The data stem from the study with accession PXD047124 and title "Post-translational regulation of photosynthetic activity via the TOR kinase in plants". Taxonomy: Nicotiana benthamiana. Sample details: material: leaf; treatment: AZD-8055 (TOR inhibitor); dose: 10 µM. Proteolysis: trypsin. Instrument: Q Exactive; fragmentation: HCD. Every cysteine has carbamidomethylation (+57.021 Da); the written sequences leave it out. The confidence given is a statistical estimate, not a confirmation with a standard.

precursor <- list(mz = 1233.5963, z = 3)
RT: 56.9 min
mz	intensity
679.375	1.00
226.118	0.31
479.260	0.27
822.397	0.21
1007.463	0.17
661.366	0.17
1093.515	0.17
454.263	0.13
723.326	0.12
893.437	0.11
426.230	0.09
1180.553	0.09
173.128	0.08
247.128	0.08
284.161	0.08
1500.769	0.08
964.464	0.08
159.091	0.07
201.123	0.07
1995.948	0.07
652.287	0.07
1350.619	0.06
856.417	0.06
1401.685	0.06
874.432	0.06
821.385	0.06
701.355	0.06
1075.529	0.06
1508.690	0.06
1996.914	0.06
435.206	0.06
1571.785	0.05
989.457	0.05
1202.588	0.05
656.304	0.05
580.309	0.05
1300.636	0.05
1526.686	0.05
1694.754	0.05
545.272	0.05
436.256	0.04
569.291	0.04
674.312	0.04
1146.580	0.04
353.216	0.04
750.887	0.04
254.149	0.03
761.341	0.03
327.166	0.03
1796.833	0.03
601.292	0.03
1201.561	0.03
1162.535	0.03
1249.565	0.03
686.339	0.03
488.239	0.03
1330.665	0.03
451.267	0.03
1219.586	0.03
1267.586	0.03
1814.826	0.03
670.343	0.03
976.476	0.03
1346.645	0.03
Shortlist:
1) VTPQPGVPPEEAGAAVAAESSTGTWTTVWTDGLTSLD | 0.90
Modifications: none
Chemical formula: C162H248N40O59
Calculated monoisotopic mass: 3697.7635 Da
Mass error: +1.0 ppm
Share of listed intensity explained: 54%
Bond coverage: 13 of 36
Fragment ions: 679.375 b7+; 226.118 int(PQ); 479.260 int(PQPGV); 1007.463 y9+; 661.366 b7-H2O+; 426.230 b4+; 173.128 a2+; 247.128 y2+; 1500.769 b16+; 159.091 Imm-W; 201.123 b2+; 1401.685 b15+; 821.385 y8+; 435.206 y4+; 1571.785 b17+; 989.457 y9-H2O+; 1202.588 b12+; 580.309 b6+; 254.149 int(PGV); 327.166 int(TPQ); 1330.665 b14+